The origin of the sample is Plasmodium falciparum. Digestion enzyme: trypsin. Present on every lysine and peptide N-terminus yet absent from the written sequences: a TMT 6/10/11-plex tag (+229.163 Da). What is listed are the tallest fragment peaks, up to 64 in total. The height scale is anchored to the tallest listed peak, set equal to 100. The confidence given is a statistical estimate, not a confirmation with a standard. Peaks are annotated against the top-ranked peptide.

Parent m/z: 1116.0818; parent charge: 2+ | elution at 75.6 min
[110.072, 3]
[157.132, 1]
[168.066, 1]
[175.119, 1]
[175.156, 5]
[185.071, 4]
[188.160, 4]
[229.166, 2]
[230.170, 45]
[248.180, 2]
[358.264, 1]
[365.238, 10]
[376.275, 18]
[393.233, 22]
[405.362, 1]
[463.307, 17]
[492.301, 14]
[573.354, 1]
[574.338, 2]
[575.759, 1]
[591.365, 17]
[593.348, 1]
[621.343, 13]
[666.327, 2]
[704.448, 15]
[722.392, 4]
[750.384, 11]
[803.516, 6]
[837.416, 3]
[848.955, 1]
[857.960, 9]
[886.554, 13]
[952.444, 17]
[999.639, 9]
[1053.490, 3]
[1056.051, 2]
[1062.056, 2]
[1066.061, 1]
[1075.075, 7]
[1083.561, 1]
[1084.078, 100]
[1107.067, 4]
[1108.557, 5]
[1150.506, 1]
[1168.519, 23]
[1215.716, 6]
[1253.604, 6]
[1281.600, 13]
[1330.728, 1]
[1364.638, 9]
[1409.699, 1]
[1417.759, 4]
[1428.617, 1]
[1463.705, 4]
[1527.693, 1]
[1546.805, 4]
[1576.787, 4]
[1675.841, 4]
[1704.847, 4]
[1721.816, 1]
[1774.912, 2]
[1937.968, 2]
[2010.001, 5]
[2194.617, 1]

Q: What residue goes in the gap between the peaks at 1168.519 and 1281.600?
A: That is a gap of 113.081, so it matches leucine or isoleucine (L/I) (residue mass 113.084).

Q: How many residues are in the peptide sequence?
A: It contains 15 residues.

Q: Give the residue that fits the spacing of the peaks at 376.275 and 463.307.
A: Observed difference: 87.032. Matching residue: serine (S). Residue mass: 87.032.

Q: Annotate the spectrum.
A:
m/z 376.275: y(1)
m/z 463.307: y(2)
m/z 591.365: y(3)
m/z 704.448: y(4)
m/z 803.516: y(5)
m/z 393.233: b(1)
m/z 492.301: b(2)
m/z 621.343: b(3)
m/z 750.384: b(4)
m/z 837.416: b(5)
m/z 952.444: b(6)
m/z 1053.490: b(7)
m/z 1168.519: b(8)
m/z 1281.600: b(9)
m/z 1527.693: b(11)
m/z 358.264: y(1)-H2O
m/z 573.354: y(3)-H2O
m/z 574.338: y(3)-NH3
m/z 886.554: y(6)-CH4SO
m/z 999.639: y(7)-CH4SO
m/z 1215.716: y(9)-CH4SO
m/z 1546.805: y(12)-CH4SO
m/z 1774.912: y(14)-CH4SO
m/z 1150.506: b(8)-H2O
m/z 1364.638: b(10)-CH4SO
m/z 1463.705: b(11)-CH4SO
m/z 1576.787: b(12)-CH4SO
m/z 1704.847: b(13)-CH4SO
m/z 365.238: a(1)
m/z 593.348: a(3)
m/z 722.392: a(4)
m/z 1253.604: a(9)
m/z 1084.078: parent-CH4SO^2
m/z 1107.067: parent-H2O^2
m/z 230.170: cleaved tag

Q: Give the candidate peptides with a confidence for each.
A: {"YVEESDTDIM[Oxidation]VIQSK": "99%"}